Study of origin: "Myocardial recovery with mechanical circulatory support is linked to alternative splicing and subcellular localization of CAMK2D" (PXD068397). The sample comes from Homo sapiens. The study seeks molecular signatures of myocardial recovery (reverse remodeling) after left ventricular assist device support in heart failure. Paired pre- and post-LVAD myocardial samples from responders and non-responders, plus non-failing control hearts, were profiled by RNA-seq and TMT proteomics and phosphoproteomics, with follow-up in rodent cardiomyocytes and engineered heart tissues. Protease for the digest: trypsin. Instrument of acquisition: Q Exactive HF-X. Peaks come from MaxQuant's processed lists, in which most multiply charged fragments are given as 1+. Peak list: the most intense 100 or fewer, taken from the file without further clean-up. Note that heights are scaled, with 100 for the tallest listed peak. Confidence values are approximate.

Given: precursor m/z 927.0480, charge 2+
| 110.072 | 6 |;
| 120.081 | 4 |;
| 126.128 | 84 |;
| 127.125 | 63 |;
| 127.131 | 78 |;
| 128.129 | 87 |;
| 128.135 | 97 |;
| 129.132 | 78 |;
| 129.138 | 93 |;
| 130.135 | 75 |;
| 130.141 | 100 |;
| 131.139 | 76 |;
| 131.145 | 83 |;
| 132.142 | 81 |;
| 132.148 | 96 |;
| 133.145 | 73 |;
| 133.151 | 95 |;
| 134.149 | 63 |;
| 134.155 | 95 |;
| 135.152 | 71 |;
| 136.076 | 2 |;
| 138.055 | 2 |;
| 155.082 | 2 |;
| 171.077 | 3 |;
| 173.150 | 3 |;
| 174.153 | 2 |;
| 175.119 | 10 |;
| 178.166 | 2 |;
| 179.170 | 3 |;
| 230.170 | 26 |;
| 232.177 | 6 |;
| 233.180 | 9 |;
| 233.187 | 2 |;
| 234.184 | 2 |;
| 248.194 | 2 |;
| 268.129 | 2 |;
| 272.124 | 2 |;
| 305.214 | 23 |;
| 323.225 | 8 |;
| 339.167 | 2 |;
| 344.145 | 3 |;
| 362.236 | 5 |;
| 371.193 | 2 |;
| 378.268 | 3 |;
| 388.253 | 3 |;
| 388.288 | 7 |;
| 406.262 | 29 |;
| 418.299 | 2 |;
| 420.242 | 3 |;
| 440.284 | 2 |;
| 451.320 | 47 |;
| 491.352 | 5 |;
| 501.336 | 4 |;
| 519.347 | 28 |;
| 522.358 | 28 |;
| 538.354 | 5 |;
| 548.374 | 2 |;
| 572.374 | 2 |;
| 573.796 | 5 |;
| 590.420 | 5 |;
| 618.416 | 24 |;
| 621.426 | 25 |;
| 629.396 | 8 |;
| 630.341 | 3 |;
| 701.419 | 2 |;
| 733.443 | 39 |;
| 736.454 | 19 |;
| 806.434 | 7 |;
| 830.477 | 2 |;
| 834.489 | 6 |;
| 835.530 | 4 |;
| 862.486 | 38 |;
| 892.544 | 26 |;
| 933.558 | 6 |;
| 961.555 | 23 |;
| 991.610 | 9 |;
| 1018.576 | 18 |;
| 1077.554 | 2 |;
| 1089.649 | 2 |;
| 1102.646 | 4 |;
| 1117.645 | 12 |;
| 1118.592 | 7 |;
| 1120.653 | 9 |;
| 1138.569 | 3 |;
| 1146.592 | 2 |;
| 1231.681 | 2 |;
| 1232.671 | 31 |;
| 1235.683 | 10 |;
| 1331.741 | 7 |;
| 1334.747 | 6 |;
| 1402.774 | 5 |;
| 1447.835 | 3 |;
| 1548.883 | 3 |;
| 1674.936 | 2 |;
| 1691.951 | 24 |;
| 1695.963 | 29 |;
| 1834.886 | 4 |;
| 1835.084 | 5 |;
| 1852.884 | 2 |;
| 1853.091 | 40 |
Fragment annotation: {"126.128": "tag reporter", "127.125": "tag reporter", "127.131": "tag reporter", "128.129": "tag reporter", "128.135": "tag reporter", "129.132": "tag reporter", "129.138": "tag reporter", "130.135": "tag reporter", "130.141": "tag reporter", "131.139": "tag reporter", "131.145": "tag reporter", "132.142": "tag reporter", "132.148": "tag reporter", "133.145": "tag reporter", "133.151": "tag reporter", "134.149": "tag reporter", "134.155": "tag reporter", "135.152": "tag reporter", "272.124": "int(GVD)", "305.214": "cleaved tag", "344.145": "int(VDE)", "371.193": "int(VGVD)", "378.268": "a1", "406.262": "b1", "451.320": "y1", "491.352": "a2", "501.336": "b2-H2O", "519.347": "b2", "522.358": "y2", "590.420": "a3", "618.416": "b3", "621.426": "y3", "733.443": "b4", "736.454": "y4", "834.489": "a5", "835.530": "y5", "862.486": "b5", "892.544": "y6", "933.558": "a6", "961.555": "b6", "991.610": "y7", "1018.576": "b7", "1089.649": "a8", "1102.646": "y8-H2O", "1117.645": "b8", "1120.653": "y8", "1232.671": "b9", "1235.683": "y9", "1331.741": "b10", "1334.747": "y10", "1402.774": "b11", "1447.835": "y11", "1853.091": "precursor"}
Possible identities: {"[+304.2071]-TLVDEVGVDVAK[+304.2071]": 0.99}
Modifications: a TMTpro tag on the N-terminus and a TMTpro tag on K12; Formula: C70[13C]14H143N15[15N]4O26; Monoisotopic mass: 1852.0803 Da; Matched intensity: 89%; Bonds covered: 11 of 11; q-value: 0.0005; Protein's organism: Homo sapiens; Precursor neutral mass: 1852.081 Da; Specificity: one end was not made by the enzyme; Order not fixed by the main ion series: none